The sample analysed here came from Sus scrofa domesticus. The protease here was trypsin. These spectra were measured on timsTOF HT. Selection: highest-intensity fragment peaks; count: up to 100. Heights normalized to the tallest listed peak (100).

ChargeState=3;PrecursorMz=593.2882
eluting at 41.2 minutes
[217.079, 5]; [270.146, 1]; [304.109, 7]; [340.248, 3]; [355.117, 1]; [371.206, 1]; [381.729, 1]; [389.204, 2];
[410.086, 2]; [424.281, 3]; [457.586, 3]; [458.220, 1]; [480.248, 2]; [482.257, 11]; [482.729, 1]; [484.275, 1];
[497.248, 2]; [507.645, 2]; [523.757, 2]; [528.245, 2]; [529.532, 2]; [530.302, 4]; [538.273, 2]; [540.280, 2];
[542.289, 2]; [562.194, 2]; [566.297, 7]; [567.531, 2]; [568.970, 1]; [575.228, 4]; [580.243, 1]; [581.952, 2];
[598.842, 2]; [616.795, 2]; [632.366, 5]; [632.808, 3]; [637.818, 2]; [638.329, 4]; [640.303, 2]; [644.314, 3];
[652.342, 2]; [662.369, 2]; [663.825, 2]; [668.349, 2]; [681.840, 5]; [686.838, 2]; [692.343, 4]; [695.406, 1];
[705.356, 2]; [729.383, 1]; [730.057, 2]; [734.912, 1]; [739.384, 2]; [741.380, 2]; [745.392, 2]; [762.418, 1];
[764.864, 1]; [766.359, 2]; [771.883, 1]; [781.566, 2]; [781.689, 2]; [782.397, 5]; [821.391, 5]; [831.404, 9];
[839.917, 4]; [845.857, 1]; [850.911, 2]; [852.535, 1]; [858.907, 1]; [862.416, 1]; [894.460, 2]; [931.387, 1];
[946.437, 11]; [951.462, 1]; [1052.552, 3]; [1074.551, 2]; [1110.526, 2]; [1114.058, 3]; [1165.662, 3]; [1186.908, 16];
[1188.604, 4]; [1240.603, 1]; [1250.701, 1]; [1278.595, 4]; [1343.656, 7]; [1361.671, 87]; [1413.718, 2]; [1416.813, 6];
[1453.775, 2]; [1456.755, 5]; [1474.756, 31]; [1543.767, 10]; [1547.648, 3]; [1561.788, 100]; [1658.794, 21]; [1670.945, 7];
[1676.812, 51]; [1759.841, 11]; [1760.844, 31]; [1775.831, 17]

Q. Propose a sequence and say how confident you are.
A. TDSISSLKDYWSTFK - 0.99

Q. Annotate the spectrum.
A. 217.079 -> b_2+ | 304.109 -> b_3+ | 482.257 -> y_4+ | 637.818 -> y_10++ | 640.303 -> b_11-NH3++ | 668.349 -> y_5+ | 729.383 -> y_12-NH3++ | 831.404 -> y_6+ | 946.437 -> y_7+ | 1110.526 -> b_10+ | 1278.595 -> b_11-H2O+ | 1343.656 -> y_11-H2O+ | 1361.671 -> y_11+ | 1456.755 -> y_12-H2O+ | 1474.756 -> y_12+ | 1543.767 -> y_13-H2O+ | 1561.788 -> y_13+ | 1658.794 -> y_14-H2O+ | 1676.812 -> y_14+